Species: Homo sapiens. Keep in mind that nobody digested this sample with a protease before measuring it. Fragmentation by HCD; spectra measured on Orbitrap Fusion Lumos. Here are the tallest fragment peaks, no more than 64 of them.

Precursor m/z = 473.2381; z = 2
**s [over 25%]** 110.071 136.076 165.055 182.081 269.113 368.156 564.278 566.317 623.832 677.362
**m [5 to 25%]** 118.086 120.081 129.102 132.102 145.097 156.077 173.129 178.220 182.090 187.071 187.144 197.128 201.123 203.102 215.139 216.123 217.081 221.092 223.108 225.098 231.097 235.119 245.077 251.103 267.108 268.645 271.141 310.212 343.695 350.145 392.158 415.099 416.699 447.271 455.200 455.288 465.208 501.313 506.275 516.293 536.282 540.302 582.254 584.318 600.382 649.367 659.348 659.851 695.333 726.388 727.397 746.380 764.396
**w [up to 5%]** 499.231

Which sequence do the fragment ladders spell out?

From precursor m/z 473.2381 and charge 2+, the neutral mass comes to 944.462 Da.

The b ions, taken from the N-terminus, build up from a proton (1.007):
b2 231.097: +230.090 = possibly E + T, or M + V (order not shown)
b3 368.156: +137.059 = H
b4 465.208: +97.052 = P
b5 564.278: +99.070 = V
b6 677.362: +113.084 = L/I
b7 764.396: +87.034 = S
From the final b ion to the full peptide (MH+, water subtracted): 163.06 = Y

Result: (230.090 Da)HPVLSY, incomplete where a mass is shown. Each L may be isoleucine.

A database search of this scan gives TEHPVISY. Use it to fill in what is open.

The gap of 230.090 is TE, calculated 230.090.
Whole peptide: calculated 944.460 Da, measured 944.462.

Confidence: almost certain, 99%
Labelled peaks: 182.081 y1, 368.156 b3, 564.278 b5, 269.113 y2, 136.076 Imm-Y, 677.362 b6, 110.071 Imm-H, 746.380 b7-H2O, 649.367 a6, 764.396 b7, 536.282 a5, 197.128 internal PV, 251.103 y2-H2O, 201.123 internal IS, 659.348 b6-H2O, 235.119 internal HP, 465.208 b4, 267.108 internal EH, 173.129 internal IS-CO, 203.102 a2, 447.271 internal HPVI, 231.097 b2, 350.145 b3-H2O, 310.212 internal PVI